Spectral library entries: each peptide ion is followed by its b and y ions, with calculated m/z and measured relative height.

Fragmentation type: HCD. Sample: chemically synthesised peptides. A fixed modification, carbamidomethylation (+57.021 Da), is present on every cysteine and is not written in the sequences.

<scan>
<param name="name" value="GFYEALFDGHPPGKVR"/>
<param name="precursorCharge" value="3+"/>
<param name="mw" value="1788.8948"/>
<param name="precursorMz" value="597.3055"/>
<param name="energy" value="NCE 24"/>
<mz>175.1190 205.0972 327.2083 368.1605 395.7378 424.2485 481.7620 497.2031 555.2961 568.2402 611.8382 647.3568 653.4093 681.3243 711.8781 790.4683 793.4097 828.3926 847.4897 962.5167 1109.5851 1137.5000</mz>
<I>2 13 5 14 1 8 12 7 54 7 58 100 22 5 82 1 91 1 3 1 1 1</I>
<annotation>"y1" "b2" "y6++" "b3" "y7++" "y8++" "y9++" "b4" "y10++" "b5" "y11++" "y12++" "y6" "b6" "y13++" "y7" "y14++" "b7" "y8" "y9" "y10" "b10"</annotation>
</scan>

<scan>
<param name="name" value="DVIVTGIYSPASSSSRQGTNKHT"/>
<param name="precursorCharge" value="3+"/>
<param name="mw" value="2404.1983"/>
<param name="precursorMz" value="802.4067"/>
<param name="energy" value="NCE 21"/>
<mz>215.1026 257.1244 328.1867 427.2551 528.3028 585.3243 698.4083 729.3582 772.8742 854.4059 861.4716 910.9479 939.4587 948.5037 989.9825 1039.5167 1096.0587</mz>
<I>17 2 40 24 14 6 12 14 23 65 4 19 72 1 100 45 11</I>
<annotation>"b2" "y2" "b3" "b4" "b5" "b6" "b7" "y14++" "y15++" "y16++" "b8" "y17++" "y18++" "b9" "y19++" "y20++" "y21++"</annotation>
</scan>

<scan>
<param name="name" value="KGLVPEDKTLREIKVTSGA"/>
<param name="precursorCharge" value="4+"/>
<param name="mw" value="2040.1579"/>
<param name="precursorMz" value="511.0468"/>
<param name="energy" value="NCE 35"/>
<mz>147.0764 186.1237 234.1084 248.1681 299.2078 335.1561 398.2762 434.2245 434.9295 456.2611 473.2718 480.7773 484.7742 493.9558 495.3289 537.3193 548.6370 562.3195 569.6769 581.6597 587.8431 603.3595 619.3544 619.3668 624.3715 632.3702 638.3616 651.3774 651.8906 675.4036 683.8881 709.4041 739.3985 740.4301 773.9254 804.4462 822.4518 871.9860</mz>
<I>43 4 21 2 16 9 75 4 10 2 48 3 6 2 6 10 100 7 4 8 52 5 2 2 16 6 22 3 19 3 4 32 6 13 16 10 72 5</I>
<annotation>"y2" "b2" "y3" "b5++" "b3" "y4" "b4" "y5" "y12+++" "b12+++" "y13+++" "y9++" "b9++" "b13+++" "b5" "y10++" "y15+++" "y6" "b15+++" "y16+++" "y11++" "b16+++" "y17+++" "b11++" "b6" "b17+++" "y18+++" "b18+++" "y12++" "y7" "b12++" "y13++" "b7" "b13++" "y14++" "y8" "y15++" "y16++"</annotation>
</scan>

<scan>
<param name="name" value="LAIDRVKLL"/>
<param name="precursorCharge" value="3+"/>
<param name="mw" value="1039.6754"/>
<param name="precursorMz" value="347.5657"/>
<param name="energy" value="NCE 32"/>
<mz>132.1019 185.1284 245.1860 314.7289 372.2423 373.2809 398.7556 428.7844 455.2976 464.3029 472.3493 628.4504 743.4774 796.5040 856.5615</mz>
<I>30 27 35 9 9 9 50 23 4 26 3 16 100 16 16</I>
<annotation>"y1" "b2" "y2" "y5++" "y6++" "y3" "b7++" "y7++" "b8++" "y8++" "y4" "y5" "y6" "b7" "y7"</annotation>
</scan>

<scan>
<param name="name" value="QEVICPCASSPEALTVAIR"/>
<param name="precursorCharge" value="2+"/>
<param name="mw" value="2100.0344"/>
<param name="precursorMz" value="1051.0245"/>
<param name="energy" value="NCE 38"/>
<mz>175.1190 258.1085 288.2030 357.1768 359.2401 458.3085 470.2609 559.3562 672.4403 736.3823 743.4774 872.5200 969.5728 1056.6047 1143.6368 1214.6740 1374.7046 1471.7573 1631.7880 1744.8721</mz>
<I>22 60 6 81 14 8 9 14 9 5 26 2 53 27 41 24 14 100 18 5</I>
<annotation>"y1" "b2" "y2" "b3" "y3" "y4" "b4" "y5" "y6" "y14++" "y7" "y8" "y9" "y10" "y11" "y12" "y13" "y14" "y15" "y16"</annotation>
</scan>

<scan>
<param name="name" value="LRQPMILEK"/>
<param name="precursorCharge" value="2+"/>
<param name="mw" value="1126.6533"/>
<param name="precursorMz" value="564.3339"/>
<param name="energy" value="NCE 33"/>
<mz>147.1128 248.1555 270.1924 276.1554 313.6758 370.2178 389.2395 398.2510 426.7598 502.3235 626.3443 730.4167 739.4283 852.5124 981.5550</mz>
<I>67 6 10 30 11 10 20 15 3 3 52 7 100 62 59</I>
<annotation>"y1" "b4++" "b2" "y2" "b5++" "b6++" "y3" "b3" "b7++" "y4" "b5" "y6" "b6" "b7" "b8"</annotation>
</scan>

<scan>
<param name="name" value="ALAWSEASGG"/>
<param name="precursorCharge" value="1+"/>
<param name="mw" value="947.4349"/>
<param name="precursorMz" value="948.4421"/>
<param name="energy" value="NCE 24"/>
<mz>185.1284 220.0928 256.1656 291.1299 420.1725 442.2449 507.2045 529.2769 658.3195 693.2839 729.3566 764.3210 816.3887 873.4101</mz>
<I>3 4 17 8 11 34 52 29 59 49 100 27 74 22</I>
<annotation>"b2" "y3" "b3" "y4" "y5" "b4" "y6" "b5" "b6" "y7" "b7" "y8" "b8" "b9"</annotation>
</scan>

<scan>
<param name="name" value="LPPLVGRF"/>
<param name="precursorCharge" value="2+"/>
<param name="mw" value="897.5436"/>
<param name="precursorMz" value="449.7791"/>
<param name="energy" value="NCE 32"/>
<mz>166.0863 211.1441 308.1969 322.1874 344.7107 367.2396 379.2088 393.2371 421.2809 478.2773 520.3494 591.3613 688.4141 733.4719 785.4669</mz>
<I>1 13 1 1 19 1 3 52 1 10 1 9 100 1 4</I>
<annotation>"y1" "b2" "b3" "y2" "y6++" "b7++" "y3" "y7++" "b4" "y4" "b5" "y5" "y6" "b7" "y7"</annotation>
</scan>

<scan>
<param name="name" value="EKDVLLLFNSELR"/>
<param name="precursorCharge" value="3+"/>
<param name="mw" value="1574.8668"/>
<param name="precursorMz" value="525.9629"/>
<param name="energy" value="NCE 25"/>
<mz>175.1190 252.6425 258.1448 288.2030 309.6639 349.7078 373.1718 383.1981 406.2498 417.2456 439.7402 472.2402 479.7840 496.2822 504.2776 585.3243 618.3206 698.4083 765.3890 811.4924 878.4730 958.5608 991.5571</mz>
<I>4 2 2 13 4 7 1 24 6 10 13 2 4 2 37 20 100 66 95 44 23 6 2</I>
<annotation>"y1" "y4++" "b2" "y2" "y5++" "b6++" "b3" "y6++" "b7++" "y3" "y7++" "b4" "b8++" "y8++" "y4" "b5" "y5" "b6" "y6" "b7" "y7" "b8" "y8"</annotation>
</scan>